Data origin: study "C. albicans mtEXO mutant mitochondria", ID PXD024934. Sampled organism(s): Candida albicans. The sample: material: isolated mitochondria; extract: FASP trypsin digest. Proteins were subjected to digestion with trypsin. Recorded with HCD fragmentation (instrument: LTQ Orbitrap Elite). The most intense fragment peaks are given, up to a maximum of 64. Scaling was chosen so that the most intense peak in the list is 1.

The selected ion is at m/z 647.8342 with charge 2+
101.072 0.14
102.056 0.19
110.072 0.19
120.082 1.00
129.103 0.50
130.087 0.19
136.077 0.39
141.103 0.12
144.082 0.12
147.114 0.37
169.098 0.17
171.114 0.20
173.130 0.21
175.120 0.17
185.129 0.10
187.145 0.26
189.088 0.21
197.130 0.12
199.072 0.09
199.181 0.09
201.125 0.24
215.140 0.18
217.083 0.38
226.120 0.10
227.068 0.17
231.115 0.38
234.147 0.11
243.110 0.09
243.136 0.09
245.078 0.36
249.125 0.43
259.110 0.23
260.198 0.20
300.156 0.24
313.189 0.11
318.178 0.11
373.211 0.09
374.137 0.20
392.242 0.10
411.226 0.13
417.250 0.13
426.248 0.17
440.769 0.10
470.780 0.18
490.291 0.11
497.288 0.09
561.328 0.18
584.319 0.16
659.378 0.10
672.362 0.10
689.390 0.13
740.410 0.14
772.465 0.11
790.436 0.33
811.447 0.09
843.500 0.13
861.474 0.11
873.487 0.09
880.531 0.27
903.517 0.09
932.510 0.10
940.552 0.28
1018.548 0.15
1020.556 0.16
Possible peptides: {"EFDLTQATELK": "99%"}
PTMs: none
Molecular formula: C57H91N13O21
Calculated mass: 1293.6452 Da
Matched intensity: 37%
Bonds covered: 8 of 10
Species: Candida albicans
Neutral mass: 1293.654 Da
Order not fixed by the main ion series: E1-F2, T8-E9
Fragment ions:
101.072 0.14 <Q immonium>
102.056 0.19 <a1>
110.072 0.19 <?>
120.082 1.00 <F immonium>
129.103 0.50 <y1-18>
130.087 0.19 <y1-17>
136.077 0.39 <?>
141.103 0.12 <?>
144.082 0.12 <?>
147.114 0.37 <y1>
169.098 0.17 <?>
171.114 0.20 <?>
173.130 0.21 <?>
175.120 0.17 <?>
185.129 0.10 <?>
187.145 0.26 <?>
189.088 0.21 <?>
197.130 0.12 <?>
199.072 0.09 <?>
199.181 0.09 <?>
201.125 0.24 <?>
215.140 0.18 <?>
217.083 0.38 <?>
226.120 0.10 <?>
227.068 0.17 <?>
231.115 0.38 <?>
234.147 0.11 <?>
243.110 0.09 <?>
243.136 0.09 <?>
245.078 0.36 <?>
249.125 0.43 <a2>
259.110 0.23 <b2-18>
260.198 0.20 <y2>
300.156 0.24 <?>
313.189 0.11 <?>
318.178 0.11 <?>
373.211 0.09 <?>
374.137 0.20 <b3-18>
392.242 0.10 <?>
411.226 0.13 <?>
417.250 0.13 <?>
426.248 0.17 <?>
440.769 0.10 <?>
470.780 0.18 <?>
490.291 0.11 <y4>
497.288 0.09 <?>
561.328 0.18 <y5>
584.319 0.16 <?>
659.378 0.10 <?>
672.362 0.10 <y6-17>
689.390 0.13 <y6>
740.410 0.14 <?>
772.465 0.11 <?>
790.436 0.33 <y7>
811.447 0.09 <?>
843.500 0.13 <?>
861.474 0.11 <?>
873.487 0.09 <?>
880.531 0.27 <?>
903.517 0.09 <y8>
932.510 0.10 <?>
940.552 0.28 <?>
1018.548 0.15 <y9>
1020.556 0.16 <?>